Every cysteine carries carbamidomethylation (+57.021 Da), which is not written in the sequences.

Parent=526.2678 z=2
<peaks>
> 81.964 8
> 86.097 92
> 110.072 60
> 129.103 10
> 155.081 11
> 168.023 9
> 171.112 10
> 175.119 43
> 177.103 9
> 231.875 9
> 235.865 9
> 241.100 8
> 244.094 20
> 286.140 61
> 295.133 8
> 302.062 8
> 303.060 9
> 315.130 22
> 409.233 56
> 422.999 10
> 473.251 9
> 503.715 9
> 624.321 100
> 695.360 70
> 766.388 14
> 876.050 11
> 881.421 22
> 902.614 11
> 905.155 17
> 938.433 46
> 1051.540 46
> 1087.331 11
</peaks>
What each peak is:
175.119: y1
409.233: y3
624.321: y5
695.360: y6
766.388: y7
881.421: y8
938.433: y9
171.112: b2
286.140: b3
244.094: int. GDA
315.130: int. GDAA
86.097: Imm-L/I
110.072: Imm-H
Peptide: LGDAASQPHR
Estimated probability: 0.99
Mods: none
Calculated mass: 1050.5207 Da
Precursor mass error: +0.4 ppm
Share of listed intensity explained: 74%
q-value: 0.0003
Organism: Pseudomonas aeruginosa

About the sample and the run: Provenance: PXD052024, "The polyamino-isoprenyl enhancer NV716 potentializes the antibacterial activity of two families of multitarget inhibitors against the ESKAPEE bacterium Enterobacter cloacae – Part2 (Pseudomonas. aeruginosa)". The specimen is from Pseudomonas aeruginosa BWHPSA046. Target proteins of the cyclophostin/cyclipostin analog inhibitor probe CyC32yne were captured from a total lysate of Pseudomonas aeruginosa PAO1 by click-chemistry activity-based protein profiling. Probe-treated lysate was compared with a DMSO control lysate by label-free proteomics. The sample: strain: PAO1; material: total cell lysate; extract: streptavidin enrichment of desthiobiotin-clicked proteins. Protein digestion was performed with trypsin. MS/MS acquired on Q Exactive Plus. Note that fragments of known charge are reported as if singly charged.